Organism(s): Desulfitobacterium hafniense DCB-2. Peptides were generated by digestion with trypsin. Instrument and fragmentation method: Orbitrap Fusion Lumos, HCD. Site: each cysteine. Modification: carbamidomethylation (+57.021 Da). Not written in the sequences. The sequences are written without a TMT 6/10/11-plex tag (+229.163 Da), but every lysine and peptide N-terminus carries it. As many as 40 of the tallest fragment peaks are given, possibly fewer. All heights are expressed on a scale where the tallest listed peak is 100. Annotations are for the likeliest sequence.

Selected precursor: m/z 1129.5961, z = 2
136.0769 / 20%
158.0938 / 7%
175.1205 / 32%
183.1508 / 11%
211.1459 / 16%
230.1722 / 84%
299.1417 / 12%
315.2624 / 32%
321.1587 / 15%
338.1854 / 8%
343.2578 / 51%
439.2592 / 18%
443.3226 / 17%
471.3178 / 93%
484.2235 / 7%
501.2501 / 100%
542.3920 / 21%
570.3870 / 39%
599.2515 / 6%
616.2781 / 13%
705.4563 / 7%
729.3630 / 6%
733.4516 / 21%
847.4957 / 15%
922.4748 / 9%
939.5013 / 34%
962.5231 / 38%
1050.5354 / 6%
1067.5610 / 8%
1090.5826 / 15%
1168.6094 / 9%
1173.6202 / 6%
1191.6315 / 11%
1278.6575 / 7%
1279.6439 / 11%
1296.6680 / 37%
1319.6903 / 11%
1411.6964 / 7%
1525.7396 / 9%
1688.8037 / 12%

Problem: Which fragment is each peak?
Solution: {"175.12": "y(1) +R", "338.19": "y(2) +Y", "501.25": "y(3) +Y", "616.28": "y(4) +D", "729.36": "y(5) +I", "939.50": "y(7) +PL", "1067.56": "y(8) +Q", "1168.61": "y(9) +T", "1296.67": "y(10) +Q", "1411.70": "y(11) +D", "1525.74": "y(12) +N", "1688.80": "y(13) +Y", "343.26": "b(1) +L", "471.32": "b(2) +Q", "570.39": "b(3) +V", "733.45": "b(4) +Y", "847.50": "b(5) +N", "962.52": "b(6) +D", "1090.58": "b(7) +Q", "1191.63": "b(8) +T", "1319.69": "b(9) +Q", "158.09": "y(1)-NH3", "321.16": "y(2)-NH3", "484.22": "y(3)-NH3", "599.25": "y(4)-NH3", "922.47": "y(7)-NH3", "1050.54": "y(8)-NH3", "1278.66": "y(10)-H2O", "1279.64": "y(10)-NH3", "1173.62": "b(8)-H2O", "315.26": "a(1)", "443.32": "a(2)", "542.39": "a(3)", "705.46": "a(4)", "183.15": "internal PL-CO", "211.15": "internal PL", "439.26": "internal PLID", "136.08": "imm Y", "230.17": "whole tag"}

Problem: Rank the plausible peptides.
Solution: LQVYNDQTQPLIDYYR
Reliability: 99%
Could also be: none in contention

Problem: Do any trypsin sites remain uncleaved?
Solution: None were missed.

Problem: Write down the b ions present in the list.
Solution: b1, b2, b3, b4, b5, b6, b7, b8 and b9.